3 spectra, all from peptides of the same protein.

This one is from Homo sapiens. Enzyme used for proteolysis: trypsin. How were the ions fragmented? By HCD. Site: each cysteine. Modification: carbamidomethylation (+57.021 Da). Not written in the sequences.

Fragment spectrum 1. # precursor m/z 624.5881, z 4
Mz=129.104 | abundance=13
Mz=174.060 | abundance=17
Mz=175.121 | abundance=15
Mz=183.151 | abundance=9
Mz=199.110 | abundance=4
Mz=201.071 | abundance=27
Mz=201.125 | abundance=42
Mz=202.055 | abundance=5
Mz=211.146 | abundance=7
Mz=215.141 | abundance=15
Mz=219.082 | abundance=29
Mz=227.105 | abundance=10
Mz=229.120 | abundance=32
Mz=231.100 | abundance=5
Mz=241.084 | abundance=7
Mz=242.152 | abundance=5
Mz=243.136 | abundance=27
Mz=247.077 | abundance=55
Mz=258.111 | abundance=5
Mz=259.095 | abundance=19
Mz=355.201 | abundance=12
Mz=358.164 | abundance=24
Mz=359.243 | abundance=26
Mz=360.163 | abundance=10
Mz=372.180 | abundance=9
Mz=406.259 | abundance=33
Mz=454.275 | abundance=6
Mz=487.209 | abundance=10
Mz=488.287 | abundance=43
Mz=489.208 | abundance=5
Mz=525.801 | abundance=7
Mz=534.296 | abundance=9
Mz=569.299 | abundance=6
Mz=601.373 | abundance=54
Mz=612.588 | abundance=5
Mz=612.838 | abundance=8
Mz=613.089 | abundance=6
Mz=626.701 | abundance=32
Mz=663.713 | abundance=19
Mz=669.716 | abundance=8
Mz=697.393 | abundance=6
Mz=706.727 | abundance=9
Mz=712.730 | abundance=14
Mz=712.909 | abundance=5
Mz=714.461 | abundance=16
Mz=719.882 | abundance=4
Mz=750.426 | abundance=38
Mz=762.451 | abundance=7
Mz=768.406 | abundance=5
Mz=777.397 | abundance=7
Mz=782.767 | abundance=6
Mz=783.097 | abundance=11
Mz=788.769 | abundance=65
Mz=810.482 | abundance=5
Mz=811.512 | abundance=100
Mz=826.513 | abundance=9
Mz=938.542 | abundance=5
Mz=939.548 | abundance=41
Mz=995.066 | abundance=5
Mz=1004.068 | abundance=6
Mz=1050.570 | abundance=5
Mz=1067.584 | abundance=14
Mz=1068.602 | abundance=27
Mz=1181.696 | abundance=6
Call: MDLEEPEKVDKLQEPLLEALR
Posterior probability: 99%
Close rivals: none found
Assignments:
ion	m/z
y1	175.121
y3	359.243
y4	488.287
y5	601.373
y6	714.461
y7	811.512
y7++	406.259
y10	1181.696
y12++	712.909
y13++	762.451
y16++	939.548
y16+++	626.701
y17++	1004.068
y17+++	669.716
y18+++	712.730
y19+++	750.426
y20+++	788.769
b2	247.077
b3	360.163
b4	489.208
y9-H2O++	525.801
y17-H2O++	995.066
a2	219.082
internal PL-CO	183.151
internal EP-CO	199.110
internal DL-CO	201.125
internal PL	211.146
internal LE-CO	215.141
internal EP	227.105
internal DL	229.120
internal EE-CO	231.100
internal EE-H2O	241.084
internal LQ	242.152
internal LE	243.136
internal QE	258.111
internal EE	259.095
internal PEK	355.201
internal DLE	358.164
internal LEE	372.180
internal DLEE	487.209
internal PEKVD	569.299
internal PEKVDK	697.393

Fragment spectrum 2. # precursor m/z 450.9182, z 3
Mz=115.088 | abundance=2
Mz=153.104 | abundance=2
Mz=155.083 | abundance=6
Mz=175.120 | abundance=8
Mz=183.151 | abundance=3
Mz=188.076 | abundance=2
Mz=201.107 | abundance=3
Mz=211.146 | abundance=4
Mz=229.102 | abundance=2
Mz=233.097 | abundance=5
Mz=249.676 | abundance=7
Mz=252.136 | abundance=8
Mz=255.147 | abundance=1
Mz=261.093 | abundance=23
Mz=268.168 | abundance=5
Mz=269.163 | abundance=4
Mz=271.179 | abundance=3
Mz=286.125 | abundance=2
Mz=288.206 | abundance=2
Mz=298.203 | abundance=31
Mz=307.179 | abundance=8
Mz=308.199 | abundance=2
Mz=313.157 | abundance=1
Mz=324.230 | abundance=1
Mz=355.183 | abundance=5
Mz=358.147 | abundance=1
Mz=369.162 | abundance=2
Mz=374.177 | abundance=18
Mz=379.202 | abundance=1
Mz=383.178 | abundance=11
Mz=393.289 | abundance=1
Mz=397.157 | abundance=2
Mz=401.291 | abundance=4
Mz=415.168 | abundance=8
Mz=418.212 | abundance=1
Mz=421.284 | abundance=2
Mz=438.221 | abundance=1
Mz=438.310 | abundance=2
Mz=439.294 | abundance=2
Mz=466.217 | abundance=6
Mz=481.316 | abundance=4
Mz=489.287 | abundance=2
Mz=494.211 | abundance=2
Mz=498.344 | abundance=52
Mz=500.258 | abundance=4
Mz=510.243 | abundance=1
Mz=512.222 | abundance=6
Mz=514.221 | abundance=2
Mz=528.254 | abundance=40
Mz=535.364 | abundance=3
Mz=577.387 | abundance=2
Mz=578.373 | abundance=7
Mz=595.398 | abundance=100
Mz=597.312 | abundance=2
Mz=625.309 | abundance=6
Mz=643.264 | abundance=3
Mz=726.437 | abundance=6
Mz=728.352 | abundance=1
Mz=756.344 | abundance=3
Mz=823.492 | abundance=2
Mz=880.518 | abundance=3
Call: MEIPGPMPPLIR
Posterior probability: 99%
Close rivals: none found
Assignments:
ion	m/z
y1	175.120
y2	288.206
y3	401.291
y4	498.344
y4++	249.676
y5	595.398
y5++	298.203
y6	726.437
y7	823.492
y8	880.518
y9++	489.287
b2	261.093
b3	374.177
b5	528.254
b6	625.309
b7	756.344
y2-NH3	271.179
y4-NH3	481.316
y5-NH3	578.373
b5-H2O	510.243
a2	233.097
a5	500.258
a6	597.312
a7	728.352
internal PG	155.083
internal IP-CO	183.151
internal PM-CO	201.107
internal IP	211.146
internal PM	229.102
internal PGP	252.136
internal IPG	268.168
internal GPM	286.125
internal PPL	308.199
internal PLI	324.230
internal PGPM	383.178
internal PPLI	421.284

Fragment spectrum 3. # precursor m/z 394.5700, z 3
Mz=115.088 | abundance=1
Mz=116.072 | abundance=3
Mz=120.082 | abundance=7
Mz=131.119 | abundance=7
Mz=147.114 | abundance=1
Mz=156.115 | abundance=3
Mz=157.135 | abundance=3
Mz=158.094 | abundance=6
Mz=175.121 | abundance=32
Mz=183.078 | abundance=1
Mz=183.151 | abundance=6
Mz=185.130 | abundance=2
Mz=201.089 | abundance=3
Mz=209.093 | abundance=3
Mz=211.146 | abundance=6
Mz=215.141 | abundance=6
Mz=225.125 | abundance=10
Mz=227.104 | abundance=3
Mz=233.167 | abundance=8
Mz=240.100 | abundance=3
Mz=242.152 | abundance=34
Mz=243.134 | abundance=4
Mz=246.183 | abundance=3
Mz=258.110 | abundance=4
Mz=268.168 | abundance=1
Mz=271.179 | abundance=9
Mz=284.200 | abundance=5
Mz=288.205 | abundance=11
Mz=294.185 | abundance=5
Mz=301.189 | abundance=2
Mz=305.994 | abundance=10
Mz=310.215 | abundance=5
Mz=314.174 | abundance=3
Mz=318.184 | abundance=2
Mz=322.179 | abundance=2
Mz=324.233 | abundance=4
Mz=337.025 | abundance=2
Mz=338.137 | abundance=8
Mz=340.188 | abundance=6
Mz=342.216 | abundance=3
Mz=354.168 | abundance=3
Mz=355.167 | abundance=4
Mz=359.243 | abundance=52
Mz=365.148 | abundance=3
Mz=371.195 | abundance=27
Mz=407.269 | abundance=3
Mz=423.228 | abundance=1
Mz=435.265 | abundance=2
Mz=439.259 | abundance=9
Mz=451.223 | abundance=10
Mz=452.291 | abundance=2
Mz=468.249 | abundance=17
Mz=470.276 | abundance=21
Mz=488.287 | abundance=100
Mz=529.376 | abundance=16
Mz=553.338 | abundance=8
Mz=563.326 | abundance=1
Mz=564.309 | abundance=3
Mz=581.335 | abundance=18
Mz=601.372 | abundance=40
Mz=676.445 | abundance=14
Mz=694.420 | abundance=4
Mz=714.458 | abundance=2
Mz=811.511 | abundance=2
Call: LQEPLLEALR
Posterior probability: 99%
Close rivals: none found
Assignments:
ion	m/z
y1	175.121
y2	288.205
y3	359.243
y4	488.287
y5	601.372
y5++	301.189
y6	714.458
y7	811.511
b2	242.152
b3	371.195
b4	468.249
b5	581.335
b6	694.420
y1-NH3	158.094
y2-NH3	271.179
y3-NH3	342.216
y4-H2O	470.276
b2-NH3	225.125
b3-NH3	354.168
b4-NH3	451.223
b5-H2O	563.326
b5-NH3	564.309
a5	553.338
internal AL-CO	157.135
internal EA-H2O	183.078
internal PL-CO	183.151
internal AL	185.130
internal EA	201.089
internal EP-H2O	209.093
internal PL	211.146
internal LE-CO	215.141
internal EP	227.104
internal QE-H2O	240.100
internal LE	243.134
internal QE	258.110
internal LEA	314.174
internal EPL-H2O	322.179
internal PLL	324.233
internal EPL	340.188
internal QEP	355.167

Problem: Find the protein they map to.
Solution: Retinoic acid receptor gamma (RARG, P13631).

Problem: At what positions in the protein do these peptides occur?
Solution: MDLEEPEKVDKLQEPLLEALR (342-362), LQEPLLEALR (353-362), MEIPGPMPPLIR (402-413).

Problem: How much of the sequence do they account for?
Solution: 7% coverage, from 33 of 454 residues.